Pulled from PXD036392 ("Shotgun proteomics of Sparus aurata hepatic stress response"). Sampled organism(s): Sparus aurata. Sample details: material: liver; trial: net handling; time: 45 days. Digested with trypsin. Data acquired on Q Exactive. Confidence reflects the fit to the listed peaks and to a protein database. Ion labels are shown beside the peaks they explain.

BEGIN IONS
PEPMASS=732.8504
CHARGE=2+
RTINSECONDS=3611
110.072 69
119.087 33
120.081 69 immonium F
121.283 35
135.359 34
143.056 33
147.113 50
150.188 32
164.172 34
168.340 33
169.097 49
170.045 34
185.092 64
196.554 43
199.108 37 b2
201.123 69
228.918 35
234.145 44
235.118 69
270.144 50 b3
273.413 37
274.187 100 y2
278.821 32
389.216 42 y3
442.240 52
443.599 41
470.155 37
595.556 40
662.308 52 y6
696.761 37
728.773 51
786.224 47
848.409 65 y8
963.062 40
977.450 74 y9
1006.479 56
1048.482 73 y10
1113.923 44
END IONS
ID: TPAFAESVSEGDVR (very strong)
Modifications: none
Formula: C62H97N17O24
Calculated mass: 1463.6892 Da
Mass error: -2.0 ppm
Explained intensity: 31%
Backbone bonds with an ion: 8 of 13
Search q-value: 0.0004
Protein's organism: Sparus aurata
Observed mass: 1463.686 Da